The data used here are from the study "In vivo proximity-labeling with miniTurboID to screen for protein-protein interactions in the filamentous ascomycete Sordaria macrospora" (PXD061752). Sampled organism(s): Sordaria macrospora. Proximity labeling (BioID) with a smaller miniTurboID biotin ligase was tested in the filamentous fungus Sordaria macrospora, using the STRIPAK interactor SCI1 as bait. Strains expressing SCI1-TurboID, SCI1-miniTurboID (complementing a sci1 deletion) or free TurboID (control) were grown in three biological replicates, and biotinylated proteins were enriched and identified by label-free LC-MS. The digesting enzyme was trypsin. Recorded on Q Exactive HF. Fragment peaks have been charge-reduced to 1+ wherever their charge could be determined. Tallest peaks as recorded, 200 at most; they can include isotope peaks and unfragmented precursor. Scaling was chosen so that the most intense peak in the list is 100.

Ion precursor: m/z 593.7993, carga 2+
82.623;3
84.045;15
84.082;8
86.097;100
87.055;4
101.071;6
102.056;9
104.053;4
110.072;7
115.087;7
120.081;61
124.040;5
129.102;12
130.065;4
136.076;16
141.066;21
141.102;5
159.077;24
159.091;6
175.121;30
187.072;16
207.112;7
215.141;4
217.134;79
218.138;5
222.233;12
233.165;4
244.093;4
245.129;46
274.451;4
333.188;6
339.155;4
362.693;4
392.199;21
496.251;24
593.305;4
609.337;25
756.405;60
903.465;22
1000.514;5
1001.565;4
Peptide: GEPFFLYTGR
P(correct): 99%
Modifications: none | Elemental formula: C57H79N13O15 | Precursor mass error: +1.8 ppm | Explained intensity: 80% | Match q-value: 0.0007 | Observed mass: 1185.584 Da | Residues the ladder does not order: G1-E2, T8-G9
Matched peaks:
mz,ion
84.045,imm. E-H2O
86.097,imm. L/I
102.056,imm. E
120.081,imm. F
136.076,imm. Y
159.077,a2
175.121,y1
187.072,b2
217.134,int(PF-CO)
218.138,int(PF-CO) M+1
245.129,int(PF)
333.188,y3
392.199,int(PFF)
496.251,y4
609.337,y5
756.405,y6
903.465,y7
1000.514,y8